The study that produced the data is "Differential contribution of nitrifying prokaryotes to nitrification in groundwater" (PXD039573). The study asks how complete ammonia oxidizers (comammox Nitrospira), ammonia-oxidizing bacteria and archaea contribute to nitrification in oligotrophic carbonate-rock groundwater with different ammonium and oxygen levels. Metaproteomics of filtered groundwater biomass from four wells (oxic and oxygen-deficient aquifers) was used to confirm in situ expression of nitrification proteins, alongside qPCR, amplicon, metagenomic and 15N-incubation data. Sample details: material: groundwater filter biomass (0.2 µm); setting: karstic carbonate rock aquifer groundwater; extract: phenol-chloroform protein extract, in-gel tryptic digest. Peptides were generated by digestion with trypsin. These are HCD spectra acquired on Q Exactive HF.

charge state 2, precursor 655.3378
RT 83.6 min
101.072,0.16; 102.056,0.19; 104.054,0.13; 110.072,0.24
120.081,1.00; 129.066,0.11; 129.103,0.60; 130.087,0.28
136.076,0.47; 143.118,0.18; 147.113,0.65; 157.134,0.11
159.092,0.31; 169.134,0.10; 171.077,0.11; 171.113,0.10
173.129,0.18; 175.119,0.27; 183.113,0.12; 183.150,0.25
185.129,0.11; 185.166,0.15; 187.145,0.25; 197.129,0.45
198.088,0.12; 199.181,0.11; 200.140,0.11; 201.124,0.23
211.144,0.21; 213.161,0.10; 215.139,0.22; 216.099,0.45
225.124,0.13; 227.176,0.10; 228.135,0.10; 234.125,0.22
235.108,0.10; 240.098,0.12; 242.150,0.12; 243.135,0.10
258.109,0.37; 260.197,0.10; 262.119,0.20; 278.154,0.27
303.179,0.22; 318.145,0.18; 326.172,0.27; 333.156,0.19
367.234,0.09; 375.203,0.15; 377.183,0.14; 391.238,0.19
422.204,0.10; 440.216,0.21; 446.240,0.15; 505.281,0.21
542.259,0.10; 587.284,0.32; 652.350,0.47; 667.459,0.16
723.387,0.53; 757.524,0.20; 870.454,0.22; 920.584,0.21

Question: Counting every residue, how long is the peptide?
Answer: It has 11 residues.

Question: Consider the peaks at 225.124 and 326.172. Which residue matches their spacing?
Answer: It works out to 101.048, which fits threonine (T) (residue mass 101.048).

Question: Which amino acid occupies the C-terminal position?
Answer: K, lysine.

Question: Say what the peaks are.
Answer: y1 +K = 147.113, y2 +M = 278.154, y3 +L = 391.238, y4 +N = 505.281, y5 +F = 652.350, y6 +A = 723.387, y7 +F = 870.454, b2 +(pyro)-QI = 225.124, b3 +T = 326.172, b4 +N = 440.216, b5 +F = 587.284, y1-H2O = 129.103, y1-NH3 = 130.087, b4-H2O = 422.204, a2 = 197.129, int. NFA = 333.156, int. FNL = 375.203, int. AFNL = 446.240, Q immonium = 101.072, M immonium = 104.054, F immonium = 120.081

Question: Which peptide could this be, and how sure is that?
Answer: (pyro)-QITNFAFNLMK
Posterior probability: 0.99
Could also be: none

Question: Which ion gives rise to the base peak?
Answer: Ion F immonium is the peak at m/z 120.081: the immonium ion of phenylalanine.